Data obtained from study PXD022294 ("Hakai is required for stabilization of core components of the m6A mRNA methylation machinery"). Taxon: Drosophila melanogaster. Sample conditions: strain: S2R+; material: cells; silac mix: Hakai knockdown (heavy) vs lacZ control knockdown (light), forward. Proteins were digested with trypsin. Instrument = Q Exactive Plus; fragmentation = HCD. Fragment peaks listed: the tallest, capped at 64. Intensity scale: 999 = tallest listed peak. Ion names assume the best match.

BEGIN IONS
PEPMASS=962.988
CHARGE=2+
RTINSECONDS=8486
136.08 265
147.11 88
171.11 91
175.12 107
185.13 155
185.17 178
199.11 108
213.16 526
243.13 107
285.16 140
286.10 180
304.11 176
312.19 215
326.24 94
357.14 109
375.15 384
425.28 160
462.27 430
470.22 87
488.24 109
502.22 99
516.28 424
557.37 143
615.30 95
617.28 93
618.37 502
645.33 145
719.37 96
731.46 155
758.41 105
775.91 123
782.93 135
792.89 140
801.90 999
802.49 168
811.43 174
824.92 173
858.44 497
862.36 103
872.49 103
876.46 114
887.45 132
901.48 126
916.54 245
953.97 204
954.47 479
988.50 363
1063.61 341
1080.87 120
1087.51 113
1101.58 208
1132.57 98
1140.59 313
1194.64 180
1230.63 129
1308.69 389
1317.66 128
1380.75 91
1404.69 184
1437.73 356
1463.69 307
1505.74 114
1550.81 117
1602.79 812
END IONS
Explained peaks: y1 147.11, y4 462.27, y5 618.37, y6 731.46, y7 802.49, y8 916.54, y9 1063.61, y10 1194.64, y11 1308.69, y12 1437.73, y12(2+) 719.37, y13 1550.81, y13(2+) 775.91, y14(2+) 811.43, b3 304.11, b4 375.15, b5 488.24, b6 617.28, b8 862.36, b13 1463.69, b3-H2O 286.10, b4-H2O 357.14, b5-H2O 470.22, prec-H2O(2+) 953.97, prec-NH3(2+) 954.47, int. AL 185.13, int. LE 243.13
ID: SSEALENMFNAIRPFAK
ID confidence: 0.99
Formula: C85H133N23O26S; Monoisotopic mass: 1923.9513 Da; Source protein: Maternal protein exuperantia (exu, P28750); Location: 286-302; Residues the ladder does not order: S1-E3, P14-A16